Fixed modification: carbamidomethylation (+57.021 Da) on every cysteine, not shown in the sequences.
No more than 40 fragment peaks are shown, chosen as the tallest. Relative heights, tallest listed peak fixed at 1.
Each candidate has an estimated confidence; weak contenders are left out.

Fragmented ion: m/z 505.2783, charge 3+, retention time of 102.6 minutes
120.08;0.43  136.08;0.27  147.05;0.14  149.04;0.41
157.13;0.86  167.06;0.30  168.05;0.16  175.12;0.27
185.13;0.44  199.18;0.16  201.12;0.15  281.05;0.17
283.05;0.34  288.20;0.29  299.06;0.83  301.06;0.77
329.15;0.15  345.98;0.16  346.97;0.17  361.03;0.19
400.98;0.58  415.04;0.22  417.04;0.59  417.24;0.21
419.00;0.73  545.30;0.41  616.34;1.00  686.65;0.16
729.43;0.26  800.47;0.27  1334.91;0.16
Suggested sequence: ALEATVEAIAQEIR (99%)
Monoisotopic mass: 1512.8148 Da
Explained intensity: 37%
Bonds covered: 8 of 13
Measured neutral mass: 1512.813 Da
Stretches of unproven order: A1-L2, E3-E7
Peak identities:
  175.12 y1
  288.20 y2
  417.24 y3
  545.30 y4
  616.34 y5
  729.43 y6
  800.47 y7
  185.13 b2
  157.13 a2
  329.15 int. AQE

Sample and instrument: The digestion used trypsin. Mass spectrometer used: Q Exactive HF.